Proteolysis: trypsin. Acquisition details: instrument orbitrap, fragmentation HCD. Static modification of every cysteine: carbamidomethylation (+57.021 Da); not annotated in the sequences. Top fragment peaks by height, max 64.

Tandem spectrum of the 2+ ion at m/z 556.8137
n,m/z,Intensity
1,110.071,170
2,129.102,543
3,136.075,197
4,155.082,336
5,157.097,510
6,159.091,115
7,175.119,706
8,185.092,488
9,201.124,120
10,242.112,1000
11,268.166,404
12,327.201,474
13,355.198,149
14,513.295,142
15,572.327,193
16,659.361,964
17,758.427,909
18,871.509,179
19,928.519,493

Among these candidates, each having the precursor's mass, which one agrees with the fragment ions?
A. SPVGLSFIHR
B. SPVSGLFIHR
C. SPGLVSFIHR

Answer C: SPGLVSFIHR. Compare the matched b and y ions: 6 for A, 5 for B and 10 for C.

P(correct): 0.99
Fragment matches:
ion	m/z
immonium H	110.071
int PG	155.082
a2	157.097
y1	175.119
b2	185.092
b3	242.112
int PGL	268.166
a4	327.201
b4	355.198
y9^2	513.295
y4	572.327
y5	659.361
y6	758.427
y7	871.509
y8	928.519